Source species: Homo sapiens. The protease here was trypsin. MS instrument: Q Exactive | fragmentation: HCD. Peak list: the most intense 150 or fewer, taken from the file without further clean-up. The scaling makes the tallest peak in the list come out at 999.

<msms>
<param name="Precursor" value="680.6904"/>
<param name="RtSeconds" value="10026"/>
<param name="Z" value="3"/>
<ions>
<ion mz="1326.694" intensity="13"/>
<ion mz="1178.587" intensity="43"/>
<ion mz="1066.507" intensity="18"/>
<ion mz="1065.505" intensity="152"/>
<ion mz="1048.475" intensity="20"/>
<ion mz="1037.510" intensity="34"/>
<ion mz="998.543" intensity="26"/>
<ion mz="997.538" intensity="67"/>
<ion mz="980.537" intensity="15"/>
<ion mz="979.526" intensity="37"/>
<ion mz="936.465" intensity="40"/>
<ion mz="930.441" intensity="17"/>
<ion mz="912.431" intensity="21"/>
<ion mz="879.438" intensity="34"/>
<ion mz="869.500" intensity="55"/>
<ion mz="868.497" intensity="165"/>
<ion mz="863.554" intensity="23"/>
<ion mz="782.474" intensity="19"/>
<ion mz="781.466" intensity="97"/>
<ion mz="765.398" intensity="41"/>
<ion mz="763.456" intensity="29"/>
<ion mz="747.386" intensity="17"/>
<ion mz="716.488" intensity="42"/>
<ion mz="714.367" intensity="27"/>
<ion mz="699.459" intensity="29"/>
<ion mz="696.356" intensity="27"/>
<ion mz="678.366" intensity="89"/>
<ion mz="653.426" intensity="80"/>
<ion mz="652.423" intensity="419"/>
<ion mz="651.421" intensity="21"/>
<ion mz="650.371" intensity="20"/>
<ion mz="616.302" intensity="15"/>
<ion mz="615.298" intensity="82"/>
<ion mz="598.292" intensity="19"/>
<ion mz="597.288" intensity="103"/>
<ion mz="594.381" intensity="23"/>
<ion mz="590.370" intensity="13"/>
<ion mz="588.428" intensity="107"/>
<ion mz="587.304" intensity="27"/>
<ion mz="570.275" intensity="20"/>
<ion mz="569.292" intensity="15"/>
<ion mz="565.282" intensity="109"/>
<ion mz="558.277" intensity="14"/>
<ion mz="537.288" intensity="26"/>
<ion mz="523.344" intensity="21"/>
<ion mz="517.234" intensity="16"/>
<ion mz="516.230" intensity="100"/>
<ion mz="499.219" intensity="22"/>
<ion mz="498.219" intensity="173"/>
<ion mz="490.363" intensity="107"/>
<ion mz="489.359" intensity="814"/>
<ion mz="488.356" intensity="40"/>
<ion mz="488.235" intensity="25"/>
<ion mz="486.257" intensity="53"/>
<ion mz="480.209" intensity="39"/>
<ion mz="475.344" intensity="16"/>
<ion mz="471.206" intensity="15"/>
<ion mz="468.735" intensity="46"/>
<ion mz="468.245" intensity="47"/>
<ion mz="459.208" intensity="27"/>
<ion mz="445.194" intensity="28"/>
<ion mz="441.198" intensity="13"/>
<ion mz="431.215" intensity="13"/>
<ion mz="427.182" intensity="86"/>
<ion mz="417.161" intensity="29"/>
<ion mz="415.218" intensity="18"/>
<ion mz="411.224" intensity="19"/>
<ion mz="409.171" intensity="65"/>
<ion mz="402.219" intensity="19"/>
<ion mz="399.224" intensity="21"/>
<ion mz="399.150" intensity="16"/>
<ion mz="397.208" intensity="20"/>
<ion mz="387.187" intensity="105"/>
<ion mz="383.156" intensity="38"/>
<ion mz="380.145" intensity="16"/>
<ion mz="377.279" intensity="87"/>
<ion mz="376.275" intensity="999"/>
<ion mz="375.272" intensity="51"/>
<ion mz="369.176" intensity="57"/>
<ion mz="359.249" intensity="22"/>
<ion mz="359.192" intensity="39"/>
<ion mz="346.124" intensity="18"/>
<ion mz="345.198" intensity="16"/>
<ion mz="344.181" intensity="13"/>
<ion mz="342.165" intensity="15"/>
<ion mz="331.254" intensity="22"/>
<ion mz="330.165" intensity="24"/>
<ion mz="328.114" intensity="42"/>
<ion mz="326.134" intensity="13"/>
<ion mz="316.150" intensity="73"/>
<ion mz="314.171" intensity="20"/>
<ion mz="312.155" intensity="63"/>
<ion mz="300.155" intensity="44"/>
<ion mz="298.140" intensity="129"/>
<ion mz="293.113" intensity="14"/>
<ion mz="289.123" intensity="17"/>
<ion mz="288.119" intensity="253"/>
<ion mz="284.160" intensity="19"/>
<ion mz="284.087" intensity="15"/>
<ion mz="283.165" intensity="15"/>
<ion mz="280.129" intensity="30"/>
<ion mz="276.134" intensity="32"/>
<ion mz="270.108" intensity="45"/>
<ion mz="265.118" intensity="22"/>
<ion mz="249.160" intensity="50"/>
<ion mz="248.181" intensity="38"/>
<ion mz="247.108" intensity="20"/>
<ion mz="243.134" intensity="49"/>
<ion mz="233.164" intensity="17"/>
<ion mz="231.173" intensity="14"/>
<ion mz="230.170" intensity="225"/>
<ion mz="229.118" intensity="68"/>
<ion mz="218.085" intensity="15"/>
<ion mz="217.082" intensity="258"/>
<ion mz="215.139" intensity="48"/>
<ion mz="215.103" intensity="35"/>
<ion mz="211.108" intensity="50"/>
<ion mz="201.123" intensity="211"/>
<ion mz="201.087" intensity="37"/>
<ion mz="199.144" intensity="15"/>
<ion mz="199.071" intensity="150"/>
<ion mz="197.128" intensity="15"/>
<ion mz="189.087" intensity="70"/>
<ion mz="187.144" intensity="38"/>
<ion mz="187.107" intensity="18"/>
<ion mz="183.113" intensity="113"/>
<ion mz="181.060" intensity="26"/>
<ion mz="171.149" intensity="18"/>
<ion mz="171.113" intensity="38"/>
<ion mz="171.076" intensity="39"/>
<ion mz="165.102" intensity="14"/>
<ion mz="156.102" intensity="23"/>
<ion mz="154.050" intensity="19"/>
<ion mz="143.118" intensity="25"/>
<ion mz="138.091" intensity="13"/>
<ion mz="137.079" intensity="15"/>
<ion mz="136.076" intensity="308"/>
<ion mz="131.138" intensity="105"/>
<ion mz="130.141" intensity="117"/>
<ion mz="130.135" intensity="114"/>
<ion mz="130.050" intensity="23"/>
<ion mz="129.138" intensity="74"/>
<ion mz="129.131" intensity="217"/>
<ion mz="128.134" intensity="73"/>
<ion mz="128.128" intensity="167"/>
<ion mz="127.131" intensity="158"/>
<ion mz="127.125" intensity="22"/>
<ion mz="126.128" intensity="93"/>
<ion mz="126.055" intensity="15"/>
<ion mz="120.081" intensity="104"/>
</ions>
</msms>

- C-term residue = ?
  Lysine, symbol K.

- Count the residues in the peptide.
  The peptide is 16 residues long.

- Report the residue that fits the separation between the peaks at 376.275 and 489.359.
  Observed 113.084, residue mass 113.084, matched to leucine or isoleucine (L/I).

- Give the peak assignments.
  y1 +K(tmt) at 376.275; y2 +L at 489.359; y3 +Y at 652.423; y4 +E at 781.466; y5 +S at 868.497; y6 +E at 997.538; y9 +DTL at 1326.694; b2 +EV at 229.118; b3 +S at 316.150; b4 +E at 445.194; b5 +A at 516.230; b6 +V at 615.298; b7 +V at 714.367; b9 +DT at 930.441; y1-NH3 at 359.249; y4-H2O at 763.456; y6-H2O at 979.526; b2-H2O at 211.108; b3-H2O at 298.140; b4-H2O at 427.182; b5-H2O at 498.219; b6-H2O at 597.288; b7-H2O at 696.356; b9-H2O at 912.431; a2 at 201.123; a5 at 488.235; a6 at 587.304; int AV-CO at 143.118; int AV at 171.113; int VV-CO at 171.149; int VS at 187.107; int TL-CO at 187.144; int SE-CO at 189.087; int TL-H2O at 197.128; int SE-H2O at 199.071; int VV at 199.144; int EA at 201.087; int VD at 215.103; int TL at 215.139; int SE at 217.082; int LE at 243.134; int EY-CO at 265.118; int SEA-H2O at 270.108; int SEA at 288.119; int EY at 293.113; int EAV at 300.155; int DTL-H2O at 312.155; int VVD at 314.171; int ESE-H2O at 328.114; int DTL at 330.165; int TLE at 344.181; int ESE at 346.124; int SEY at 380.145; int VSEA at 387.187; int EAVV at 399.224; int VVDT at 415.218; int TLES at 431.215; int DTLE at 459.208; imm. Y at 136.076; whole tag at 230.170; reporter at 126.128; reporter at 127.125; reporter at 127.131; reporter at 128.128; reporter at 128.134; reporter at 129.131; reporter at 129.138; reporter at 130.135; reporter at 130.141; reporter at 131.138; imm. Y isotope at 137.079; int SE isotope at 218.085; whole tag isotope at 231.173; int SEA isotope at 289.123; y1 isotope at 377.279; y2 isotope at 490.363; b5-H2O isotope at 499.219; b5 isotope at 517.234; b6-H2O isotope at 598.292; b6 isotope at 616.302; y3 isotope at 653.426; y4 isotope at 782.474; y5 isotope at 869.500; y6-H2O isotope at 980.537; y6 isotope at 998.543

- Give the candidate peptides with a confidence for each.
  EVSEAVVDTLESEYLK(tmt) [0.99]

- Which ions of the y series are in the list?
  y1, y2, y3, y4, y5, y6 and y9.